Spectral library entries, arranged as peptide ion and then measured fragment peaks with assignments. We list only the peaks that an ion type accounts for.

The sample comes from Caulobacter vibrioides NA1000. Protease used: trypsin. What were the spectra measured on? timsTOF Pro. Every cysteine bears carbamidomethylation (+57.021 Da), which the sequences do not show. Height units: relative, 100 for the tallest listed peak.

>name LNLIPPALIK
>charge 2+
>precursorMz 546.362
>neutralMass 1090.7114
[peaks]
228.133  8 (b2)
313.221  1 (a3)
319.713  2 (y6^2)
323.204  2 (b3-H2O)
341.216  25 (b3)
379.230  5 (int. IPPA)
426.307  4 (y4-H2O)
492.317  4 (int. PPALI)
541.366  5 (y5)
638.422  100 (y6)
751.506  10 (y7)
864.586  7 (y8)
978.624  4 (y9)
Certainty: confident

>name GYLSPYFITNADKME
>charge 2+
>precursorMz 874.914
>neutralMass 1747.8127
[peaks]
301.113  4 (int. NAD)
334.172  14 (b3)
348.153  7 (int. SPY)
403.196  5 (b4-H2O)
408.191  6 (int. PYF)
421.204  18 (b4)
446.204  3 (int. ADKM)
521.278  3 (int. PYFI)
707.311  3 (y6)
708.332  6 (y12^2)
708.828  7 (y12^2+i)
726.872  3 (b13-H2O^2)
756.362  3 (y13-NH3^2)
790.347  3 (y7-H2O)
801.390  3 (b14^2)
801.888  4 (b14^2+i)
865.921  3 (precursor-H2O^2)
921.423  6 (y8)
941.479  3 (b8)
1068.510  11 (y9)
1328.615  100 (y11)
1415.648  18 (y12)
Certainty: confident

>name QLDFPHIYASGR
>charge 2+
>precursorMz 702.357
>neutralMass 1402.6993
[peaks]
214.158  3 (a2)
339.164  6 (b3-H2O)
357.172  3 (b3)
379.157  2 (int. YASG)
390.207  3 (y4)
402.211  4 (y7^2)
450.737  4 (y8^2)
486.233  5 (b4-H2O)
524.277  7 (y9^2)
553.271  13 (y5)
582.298  2 (int. PHIYA)
601.297  2 (b5)
666.355  7 (y6)
720.348  3 (b6-H2O)
721.326  5 (b6-NH3)
738.348  4 (b6)
803.417  6 (y7)
900.462  32 (y8)
1047.533  2 (y9)
1162.557  7 (y10)
1163.559  9 (y10+i)
1403.703  100 (precursor)
Certainty: confident